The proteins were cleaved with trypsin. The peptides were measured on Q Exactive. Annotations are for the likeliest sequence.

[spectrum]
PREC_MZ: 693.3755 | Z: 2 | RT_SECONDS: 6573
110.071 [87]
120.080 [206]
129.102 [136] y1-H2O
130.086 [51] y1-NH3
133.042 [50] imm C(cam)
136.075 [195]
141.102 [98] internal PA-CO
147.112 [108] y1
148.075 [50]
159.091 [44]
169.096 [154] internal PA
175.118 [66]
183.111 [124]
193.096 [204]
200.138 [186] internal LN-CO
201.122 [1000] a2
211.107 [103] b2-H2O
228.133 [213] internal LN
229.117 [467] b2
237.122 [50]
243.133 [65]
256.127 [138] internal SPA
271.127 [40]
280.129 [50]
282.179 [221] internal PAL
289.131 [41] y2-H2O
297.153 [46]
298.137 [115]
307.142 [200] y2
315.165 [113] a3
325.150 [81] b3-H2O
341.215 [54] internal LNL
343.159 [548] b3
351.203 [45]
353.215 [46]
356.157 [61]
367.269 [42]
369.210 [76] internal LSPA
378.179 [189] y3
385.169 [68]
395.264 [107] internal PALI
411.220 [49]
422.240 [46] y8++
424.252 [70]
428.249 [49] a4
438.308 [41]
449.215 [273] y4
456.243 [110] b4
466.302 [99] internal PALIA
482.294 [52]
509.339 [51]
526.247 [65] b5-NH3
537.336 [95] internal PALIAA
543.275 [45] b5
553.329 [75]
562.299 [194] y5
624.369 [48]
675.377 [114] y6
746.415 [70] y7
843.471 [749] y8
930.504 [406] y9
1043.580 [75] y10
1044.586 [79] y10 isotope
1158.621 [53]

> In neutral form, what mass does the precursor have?
Multiplying (m/z − 1.00728) by 2 gives a neutral mass of 1384.736 Da.

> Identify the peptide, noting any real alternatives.
DLNLSPALIAAC(cam)K [almost certain]

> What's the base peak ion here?
m/z 201.122 is assigned as a2, that is, the first 2 residues (DL), charge 1+, minus CO.

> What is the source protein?
SDHC (MEDL_22697, A0A8S3RNN9), residues 77 to 89.

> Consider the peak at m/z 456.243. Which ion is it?
The signal at m/z 456.243 is annotated b4: the first 4 residues (DLNL), charge 1+.

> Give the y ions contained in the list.
y1, y2, y3, y4, y5, y6, y7, y8, y9 and y10.